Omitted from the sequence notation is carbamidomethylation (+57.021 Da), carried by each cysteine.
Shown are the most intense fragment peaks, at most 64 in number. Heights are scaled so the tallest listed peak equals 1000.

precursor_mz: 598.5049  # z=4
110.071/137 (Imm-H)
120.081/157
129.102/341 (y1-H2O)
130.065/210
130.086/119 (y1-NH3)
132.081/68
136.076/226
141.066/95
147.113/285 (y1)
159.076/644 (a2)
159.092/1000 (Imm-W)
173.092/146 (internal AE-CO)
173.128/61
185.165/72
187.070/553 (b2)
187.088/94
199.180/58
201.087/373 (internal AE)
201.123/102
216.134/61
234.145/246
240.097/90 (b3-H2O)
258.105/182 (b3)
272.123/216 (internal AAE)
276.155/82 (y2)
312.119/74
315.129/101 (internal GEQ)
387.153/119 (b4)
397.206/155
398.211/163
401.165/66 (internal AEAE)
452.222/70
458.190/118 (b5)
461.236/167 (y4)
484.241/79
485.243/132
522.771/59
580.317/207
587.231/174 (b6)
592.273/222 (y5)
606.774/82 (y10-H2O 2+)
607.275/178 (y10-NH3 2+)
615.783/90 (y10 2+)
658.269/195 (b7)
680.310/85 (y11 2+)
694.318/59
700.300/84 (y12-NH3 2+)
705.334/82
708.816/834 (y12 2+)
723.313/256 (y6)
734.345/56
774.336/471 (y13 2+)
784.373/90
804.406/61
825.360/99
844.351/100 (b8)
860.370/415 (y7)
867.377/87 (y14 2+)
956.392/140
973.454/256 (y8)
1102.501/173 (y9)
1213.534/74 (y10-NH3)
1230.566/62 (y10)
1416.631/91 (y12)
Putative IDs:
#1 DAAEAEAWMGEQELHMMGQEK - confident, 99%
Elemental formula: C99H151N27O36S3
Theoretical neutral mass: 2389.9977 Da
Mass error: -3.0 ppm
Matched intensity: 74%
Backbone bonds with an ion: 18 of 20
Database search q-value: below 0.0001
Residues whose order the peaks leave open: D1-A2, G18-Q19

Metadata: The study covers Homo sapiens and Mus musculus. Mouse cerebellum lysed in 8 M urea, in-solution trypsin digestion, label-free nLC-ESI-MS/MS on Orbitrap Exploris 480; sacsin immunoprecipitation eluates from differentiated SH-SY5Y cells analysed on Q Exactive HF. The proteins had been digested by trypsin. Method used for fragmentation: HCD.